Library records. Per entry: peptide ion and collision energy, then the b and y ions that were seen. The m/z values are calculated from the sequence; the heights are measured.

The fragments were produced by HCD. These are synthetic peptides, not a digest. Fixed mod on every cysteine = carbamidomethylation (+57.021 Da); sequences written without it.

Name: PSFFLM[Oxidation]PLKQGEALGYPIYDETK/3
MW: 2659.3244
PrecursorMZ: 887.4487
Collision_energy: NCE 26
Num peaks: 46
147.113 1 y1
185.092 8 b2
248.160 8 y2
332.160 10 b3
377.203 4 y3
433.219 18 y7++
479.229 12 b4
492.230 6 y4
514.750 6 y8++
592.313 10 b5
599.803 2 y10++
603.323 3 b10++
631.834 2 b11++
655.293 10 y5
696.355 10 b12++
731.874 23 b13++
739.348 39 b6
768.377 4 y6
788.416 13 b14++
816.926 13 b15++
836.401 2 b7
856.430 7 y15++
865.430 100 y7
898.458 10 b16++
946.984 1 b17++
949.485 12 b8
961.499 30 y17++
1003.526 4 b18++
1028.494 20 y8
1035.017 14 y18++
1077.580 5 b9
1085.515 72 y9
1091.559 10 y19++
1165.093 8 y20++
1198.599 17 y10
1205.639 3 b10
1207.093 4 b21++
1238.627 8 y21++
1269.636 12 y11
1282.143 8 y22++
1391.703 2 b12
1398.679 3 y12
1455.700 5 y13
1462.740 3 b13
1575.824 2 b14
1583.759 2 y14

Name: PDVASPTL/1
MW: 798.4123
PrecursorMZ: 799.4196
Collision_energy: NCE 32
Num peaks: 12
132.102 1 y1
213.087 100 b2
233.150 22 y2
312.155 86 b3
330.202 96 y3
383.193 46 b4
417.234 37 y4
470.225 56 b5
488.271 3 y5
567.277 8 b6
587.340 2 y6
668.325 6 b7

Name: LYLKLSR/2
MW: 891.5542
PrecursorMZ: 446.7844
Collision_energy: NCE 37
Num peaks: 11
175.119 22 y1
252.169 7 y4++
262.151 12 y2
277.155 21 b2
308.711 6 y5++
375.235 44 y3
390.239 9 b3
503.330 82 y4
518.334 3 b4
616.414 100 y5
779.477 29 y6

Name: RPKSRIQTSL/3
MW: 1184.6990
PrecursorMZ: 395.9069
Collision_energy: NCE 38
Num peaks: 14
132.102 100 y1
219.134 32 y2
254.161 36 b2
313.198 66 b5++
369.740 32 b6++
382.256 9 b3
433.770 54 b7++
466.780 16 y8++
469.288 14 b4
484.293 18 b8++
527.809 9 b9++
625.389 3 b5
738.473 4 b6
967.580 4 b8

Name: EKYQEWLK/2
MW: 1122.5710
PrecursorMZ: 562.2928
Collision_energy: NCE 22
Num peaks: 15
147.113 24 y1
258.145 9 b2
260.197 9 y2
421.208 10 b3
433.724 1 y6++
446.276 17 y3
489.240 1 b7++
497.771 30 y7++
549.267 2 b4
575.319 13 y4
678.309 6 b5
703.377 25 y5
864.389 2 b6
866.441 100 y6
977.473 14 b7